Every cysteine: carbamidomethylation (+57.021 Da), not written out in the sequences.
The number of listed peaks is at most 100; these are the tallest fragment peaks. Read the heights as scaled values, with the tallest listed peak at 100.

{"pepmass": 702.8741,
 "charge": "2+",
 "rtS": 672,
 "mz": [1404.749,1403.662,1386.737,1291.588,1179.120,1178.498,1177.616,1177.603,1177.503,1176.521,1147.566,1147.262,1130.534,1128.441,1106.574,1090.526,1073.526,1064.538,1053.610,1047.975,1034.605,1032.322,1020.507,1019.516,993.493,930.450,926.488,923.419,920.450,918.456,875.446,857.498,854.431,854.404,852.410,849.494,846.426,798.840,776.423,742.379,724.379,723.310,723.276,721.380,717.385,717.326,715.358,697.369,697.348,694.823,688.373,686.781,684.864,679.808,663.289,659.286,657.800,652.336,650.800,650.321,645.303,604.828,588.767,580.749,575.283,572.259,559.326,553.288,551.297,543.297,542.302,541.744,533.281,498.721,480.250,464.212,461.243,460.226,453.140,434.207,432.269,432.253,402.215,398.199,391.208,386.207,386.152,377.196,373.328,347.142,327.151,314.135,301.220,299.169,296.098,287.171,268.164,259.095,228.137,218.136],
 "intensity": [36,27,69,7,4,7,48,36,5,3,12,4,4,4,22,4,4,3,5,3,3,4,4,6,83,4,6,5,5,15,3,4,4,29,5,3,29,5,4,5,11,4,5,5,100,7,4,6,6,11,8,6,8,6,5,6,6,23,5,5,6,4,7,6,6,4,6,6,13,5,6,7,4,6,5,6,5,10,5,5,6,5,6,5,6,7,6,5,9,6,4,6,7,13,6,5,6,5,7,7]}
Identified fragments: 717.385 is y7+, 993.493 is y9+, 1177.616 is y11+, 1404.749 is p+, 846.426 is y8+, 1106.574 is y10+, 299.169 is b3+, 228.137 is b2+, 314.135 is int EPS, 559.326 is b5+, 854.431 is b8-H2O+
Peptide: QVAIFEPSGSTLR
ID confidence: highly likely
PTMs: none; Formula: C62H101N17O20; Monoisotopic mass: 1403.7409 Da; Share of listed intensity explained: 35%; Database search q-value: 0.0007; Neutral mass: 1403.734 Da; Stretches of unproven order: Q1-V2, P7-R13

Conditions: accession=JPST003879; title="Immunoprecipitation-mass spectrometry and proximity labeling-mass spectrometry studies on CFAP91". Sample source (organism): Mus musculus. Proteins were proteolysed with trypsin.